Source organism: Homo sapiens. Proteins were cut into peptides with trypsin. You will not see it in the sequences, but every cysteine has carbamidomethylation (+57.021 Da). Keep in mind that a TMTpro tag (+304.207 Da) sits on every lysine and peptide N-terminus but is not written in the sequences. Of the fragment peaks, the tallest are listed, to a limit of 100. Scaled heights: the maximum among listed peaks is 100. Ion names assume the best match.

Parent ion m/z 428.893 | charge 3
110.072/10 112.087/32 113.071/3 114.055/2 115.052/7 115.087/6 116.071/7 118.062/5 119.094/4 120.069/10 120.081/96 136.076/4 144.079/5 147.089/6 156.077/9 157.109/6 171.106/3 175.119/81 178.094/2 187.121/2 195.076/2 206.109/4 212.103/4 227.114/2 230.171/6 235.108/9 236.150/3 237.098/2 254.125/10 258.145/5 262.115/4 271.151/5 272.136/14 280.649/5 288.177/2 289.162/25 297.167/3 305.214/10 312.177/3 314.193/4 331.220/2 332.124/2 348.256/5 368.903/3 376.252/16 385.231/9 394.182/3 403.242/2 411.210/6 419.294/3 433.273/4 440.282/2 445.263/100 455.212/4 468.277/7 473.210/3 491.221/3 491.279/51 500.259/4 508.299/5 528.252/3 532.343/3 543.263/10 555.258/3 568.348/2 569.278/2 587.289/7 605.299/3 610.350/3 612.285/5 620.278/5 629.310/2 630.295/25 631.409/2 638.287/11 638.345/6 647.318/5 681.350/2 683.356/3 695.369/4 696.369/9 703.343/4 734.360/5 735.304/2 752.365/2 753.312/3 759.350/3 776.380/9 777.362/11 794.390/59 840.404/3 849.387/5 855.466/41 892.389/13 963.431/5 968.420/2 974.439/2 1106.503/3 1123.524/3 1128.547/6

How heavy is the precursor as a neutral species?
(m/z − 1.00728) × 3 = 1283.657 Da.

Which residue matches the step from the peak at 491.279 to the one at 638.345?
Measured gap 147.066 versus residue mass 147.068: a match to phenylalanine (F).

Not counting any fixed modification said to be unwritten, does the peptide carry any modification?
No, nothing to report.

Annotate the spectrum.
y1 at 175.119, y2 at 331.220, y3 at 445.263, y4^2+ at 280.649, y5 at 647.318, y6 at 794.390, y7^2+ at 455.212, b1 at 376.252, b2 at 491.279, b3 at 638.345, b5 at 840.404, y1-H2O at 157.109, y2-NH3 at 314.193, y4-NH3 at 543.263, y4-NH3^2+ at 272.136, y5-H2O at 629.310, y5-NH3 at 630.295, y6-H2O at 776.380, y6-NH3 at 777.362, y7-NH3 at 892.389, a1 at 348.256, a3 at 610.350, internal FS at 235.108, internal NR at 271.151, internal SDNR at 473.210, Imm-R-NH3 at 112.087, Imm-F at 120.081, cleaved tag at 305.214

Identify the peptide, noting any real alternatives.
ADFSDNRR
How sure: 0.99

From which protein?
Beta-glucuronidase (GUSB, P08236), residues 49 to 56.